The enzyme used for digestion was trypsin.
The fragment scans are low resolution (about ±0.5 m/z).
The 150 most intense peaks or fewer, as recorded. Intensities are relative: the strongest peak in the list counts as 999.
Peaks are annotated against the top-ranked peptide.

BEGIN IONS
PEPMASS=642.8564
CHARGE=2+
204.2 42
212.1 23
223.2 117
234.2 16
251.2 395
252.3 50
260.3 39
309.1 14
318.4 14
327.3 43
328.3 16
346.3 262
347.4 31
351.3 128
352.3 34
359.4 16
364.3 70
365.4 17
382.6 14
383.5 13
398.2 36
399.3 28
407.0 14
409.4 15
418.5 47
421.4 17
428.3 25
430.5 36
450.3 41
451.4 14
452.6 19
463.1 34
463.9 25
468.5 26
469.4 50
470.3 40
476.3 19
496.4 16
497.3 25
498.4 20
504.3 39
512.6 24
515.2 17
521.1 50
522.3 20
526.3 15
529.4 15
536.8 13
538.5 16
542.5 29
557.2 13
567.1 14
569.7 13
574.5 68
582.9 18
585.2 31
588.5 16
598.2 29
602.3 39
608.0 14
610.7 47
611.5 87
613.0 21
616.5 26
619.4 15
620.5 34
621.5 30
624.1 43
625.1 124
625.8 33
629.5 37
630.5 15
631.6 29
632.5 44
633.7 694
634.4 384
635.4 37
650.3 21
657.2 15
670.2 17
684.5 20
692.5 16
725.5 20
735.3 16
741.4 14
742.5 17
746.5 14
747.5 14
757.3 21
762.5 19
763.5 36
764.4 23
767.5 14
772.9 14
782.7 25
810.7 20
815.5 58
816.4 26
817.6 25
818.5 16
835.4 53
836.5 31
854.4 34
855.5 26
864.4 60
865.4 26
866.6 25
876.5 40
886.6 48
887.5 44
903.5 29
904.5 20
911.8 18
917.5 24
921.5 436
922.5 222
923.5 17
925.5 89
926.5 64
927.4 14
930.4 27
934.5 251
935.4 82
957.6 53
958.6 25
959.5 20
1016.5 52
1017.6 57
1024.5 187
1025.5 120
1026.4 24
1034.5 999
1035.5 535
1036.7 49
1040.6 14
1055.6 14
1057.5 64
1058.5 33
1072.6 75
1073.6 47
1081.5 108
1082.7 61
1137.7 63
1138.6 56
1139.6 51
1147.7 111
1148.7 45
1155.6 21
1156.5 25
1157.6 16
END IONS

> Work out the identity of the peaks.
y2 (204.2), a2 (223.2), b2 (251.2), b3-H2O (346.3), y3 (351.3), y3 isotope (352.3), b3 (364.3), b3 isotope (365.4), y4 (450.3), y4 isotope (451.4), precursor-H2O++ (633.7), b6 (650.3), y7 (763.5), b8 (835.4), b8 isotope (836.5), y8 (864.4), y8 isotope (865.4), y9-H2O (903.5), b9-NH3 (917.5), y9 (921.5), y9 isotope (922.5), b9 (934.5), b9 isotope (935.4), y10-NH3 (1017.6), y10 (1034.5), y10 isotope (1035.5), b10 (1081.5), b10 isotope (1082.7), y11 (1147.7), y11 isotope (1148.7)

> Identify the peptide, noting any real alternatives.
HLLGTQNAVFGK - 0.99

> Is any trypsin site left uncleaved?
No missed cleavages.